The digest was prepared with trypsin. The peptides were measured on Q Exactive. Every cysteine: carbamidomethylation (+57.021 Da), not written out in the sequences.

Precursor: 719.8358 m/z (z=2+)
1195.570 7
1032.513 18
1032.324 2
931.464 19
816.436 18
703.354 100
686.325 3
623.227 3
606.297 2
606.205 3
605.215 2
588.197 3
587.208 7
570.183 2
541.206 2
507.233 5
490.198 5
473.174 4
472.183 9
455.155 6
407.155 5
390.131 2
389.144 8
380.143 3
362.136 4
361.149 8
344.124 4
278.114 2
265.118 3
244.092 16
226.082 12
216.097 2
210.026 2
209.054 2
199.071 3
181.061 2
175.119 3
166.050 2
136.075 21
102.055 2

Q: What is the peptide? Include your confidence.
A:
1) ENYTDIPVSNMR, 99%

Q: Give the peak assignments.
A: 102.055: a1 | 136.075: imm Y | 175.119: y1 | 216.097: a2 | 226.082: b2-H2O | 244.092: b2 | 265.118: int YT | 278.114: int NY | 362.136: int YTD-H2O | 380.143: int YTD | 389.144: b3-H2O | 390.131: b3-NH3 | 407.155: b3 | 507.233: y4 | 605.215: b5-H2O | 606.205: b5-NH3 | 606.297: y5 | 623.227: b5 | 686.325: y6-NH3 | 703.354: y6 | 816.436: y7 | 931.464: y8 | 1032.513: y9 | 1195.570: y10

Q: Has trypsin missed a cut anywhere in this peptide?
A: No missed cleavages.

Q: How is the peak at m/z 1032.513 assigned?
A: m/z: 1032.513 | Ion: y9 | Description: the last 9 residues (TDIPVSNMR), charge 1+

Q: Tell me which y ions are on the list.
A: y1, y4, y5, y6, y7, y8, y9 and y10.